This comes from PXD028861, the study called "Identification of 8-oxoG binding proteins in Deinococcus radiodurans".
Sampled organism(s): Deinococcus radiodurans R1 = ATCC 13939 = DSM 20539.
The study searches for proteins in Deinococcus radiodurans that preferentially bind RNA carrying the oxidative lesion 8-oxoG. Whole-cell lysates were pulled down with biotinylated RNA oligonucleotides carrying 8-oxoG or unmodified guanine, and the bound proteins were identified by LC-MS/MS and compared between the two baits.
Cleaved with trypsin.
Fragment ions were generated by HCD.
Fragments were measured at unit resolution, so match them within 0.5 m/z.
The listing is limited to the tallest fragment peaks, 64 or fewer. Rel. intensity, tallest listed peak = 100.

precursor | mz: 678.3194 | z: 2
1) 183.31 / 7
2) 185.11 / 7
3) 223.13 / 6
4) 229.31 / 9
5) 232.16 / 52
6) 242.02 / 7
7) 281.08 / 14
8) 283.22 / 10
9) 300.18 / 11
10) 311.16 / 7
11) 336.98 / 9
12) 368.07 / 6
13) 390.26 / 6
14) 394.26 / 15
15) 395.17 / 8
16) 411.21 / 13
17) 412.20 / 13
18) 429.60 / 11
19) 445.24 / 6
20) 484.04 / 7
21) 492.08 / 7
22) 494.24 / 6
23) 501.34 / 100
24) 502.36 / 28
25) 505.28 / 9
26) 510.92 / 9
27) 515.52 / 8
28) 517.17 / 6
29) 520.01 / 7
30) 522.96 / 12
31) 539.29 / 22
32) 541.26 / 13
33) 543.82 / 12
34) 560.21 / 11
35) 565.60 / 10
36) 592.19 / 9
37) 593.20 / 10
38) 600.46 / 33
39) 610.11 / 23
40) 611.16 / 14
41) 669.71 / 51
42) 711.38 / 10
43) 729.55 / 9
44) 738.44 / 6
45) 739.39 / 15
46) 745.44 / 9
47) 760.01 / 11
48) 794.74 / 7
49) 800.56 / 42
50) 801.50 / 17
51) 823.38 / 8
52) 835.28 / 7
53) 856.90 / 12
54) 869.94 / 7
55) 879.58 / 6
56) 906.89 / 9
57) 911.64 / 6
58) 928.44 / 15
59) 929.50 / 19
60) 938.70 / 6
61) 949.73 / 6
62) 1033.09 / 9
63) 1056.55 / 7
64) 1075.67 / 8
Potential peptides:
#1 QGNQQAEVPGDGR (almost certain)
Modifications: none | Calculated mass: 1354.6226 Da | Precursor mass error: +1.2 ppm | Intensity explained: 51% | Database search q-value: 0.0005 | Source protein: GTP pyrophosphokinase (DR_1838, Q9RTC7) | Taxon: Deinococcus radiodurans | Neutral mass: 1354.624 Da
Fragment matches: y2 = 232.16, b3-17 = 283.22, b3 = 300.18, b4-17 = 411.21, y5 = 501.34, y5 isotope = 502.36, b5-17 = 539.29, y6 = 600.46, parent-18^2 = 669.71, y7-18 = 711.38, y7 = 729.55, b7-18 = 738.44, b7-17 = 739.39, y8 = 800.56, y8 isotope = 801.50, y9-17 = 911.64, y9 = 928.44, y10 = 1056.55